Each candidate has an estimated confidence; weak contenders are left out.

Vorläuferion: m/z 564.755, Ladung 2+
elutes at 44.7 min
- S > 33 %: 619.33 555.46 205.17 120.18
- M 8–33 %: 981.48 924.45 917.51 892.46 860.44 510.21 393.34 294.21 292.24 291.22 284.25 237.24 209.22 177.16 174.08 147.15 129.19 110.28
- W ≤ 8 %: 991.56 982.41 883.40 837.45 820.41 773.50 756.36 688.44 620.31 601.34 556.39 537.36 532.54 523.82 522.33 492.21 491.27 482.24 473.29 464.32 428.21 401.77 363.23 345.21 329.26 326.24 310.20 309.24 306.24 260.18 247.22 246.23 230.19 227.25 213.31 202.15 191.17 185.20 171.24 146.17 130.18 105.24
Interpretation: FGSW[Dioxidation]PEVM[Oxidation]K
Confidence in the match: probable
Modifications: dioxidation on W4 and oxidation on M8 | Elemental formula: C51H73N11O16S | Monoisotopic mass: 1127.4957 Da | Share of listed intensity explained: 46% | Bonds covered: 8 of 8
Identified fragments:
- 129.19: y1-H2O+
- 147.15: y1+
- 177.16: a2+
- 205.17: b2+
- 292.24: b3+
- 294.21: y2+
- 393.34: y3+
- 491.27: y8++
- 492.21: b4-H2O+
- 510.21: b4+
- 522.33: y4+
- 555.46: precursor-H2O++
- 601.34: y5-H2O+
- 619.33: y5+
- 620.31: y5+ 13C
- 820.41: y6-NH3+
- 837.45: y6+
- 924.45: y7+
- 981.48: y8+
- 982.41: b8+

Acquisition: Experimental condition: organism: Salmonella enterica serovar Typhimurium; material: cells; medium: M9CA medium with glucose. Protein cleavage by trypsin. Analysis was carried out on Orbitrap Fusion Lumos. Fragment tolerance: 0.5 m/z.